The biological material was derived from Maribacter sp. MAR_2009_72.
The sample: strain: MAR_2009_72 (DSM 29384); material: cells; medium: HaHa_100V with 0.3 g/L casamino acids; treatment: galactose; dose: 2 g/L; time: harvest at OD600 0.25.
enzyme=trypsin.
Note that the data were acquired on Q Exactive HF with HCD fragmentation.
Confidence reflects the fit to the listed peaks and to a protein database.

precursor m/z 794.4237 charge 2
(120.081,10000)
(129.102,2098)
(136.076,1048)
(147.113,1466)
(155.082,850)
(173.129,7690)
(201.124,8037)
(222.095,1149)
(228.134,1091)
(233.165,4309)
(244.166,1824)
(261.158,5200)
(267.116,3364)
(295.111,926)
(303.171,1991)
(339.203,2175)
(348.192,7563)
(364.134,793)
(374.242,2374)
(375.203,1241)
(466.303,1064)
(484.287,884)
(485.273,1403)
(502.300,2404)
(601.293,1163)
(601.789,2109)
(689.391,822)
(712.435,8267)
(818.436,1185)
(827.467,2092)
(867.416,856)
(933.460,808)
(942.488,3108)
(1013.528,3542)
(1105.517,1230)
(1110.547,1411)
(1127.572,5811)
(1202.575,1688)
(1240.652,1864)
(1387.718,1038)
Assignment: SIFLNADDPIQLNK
Certainty: 0.99
Alternative assignments: none in contention
Modified residues: none
Intensity explained: 75%
Precursor neutral mass: 1586.833 Da
Order not fixed by the main ion series: S1-I2, P9-I10
Fragment assignments: immonium F = 120.081 | y1-H2O+ = 129.102 | y1+ = 147.113 | a2+ = 173.129 | b2+ = 201.124 | internal-LN = 228.134 | y2+ = 261.158 | internal-PIQ = 339.203 | b3+ = 348.192 | y3+ = 374.242 | internal-FLN = 375.203 | y4-H2O+ = 484.287 | y4-NH3+ = 485.273 | y4+ = 502.300 | y6+ = 712.435 | y7+ = 827.467 | y8+ = 942.488 | y9+ = 1013.528 | y10-NH3+ = 1110.547 | y10+ = 1127.572 | y11+ = 1240.652 | y12+ = 1387.718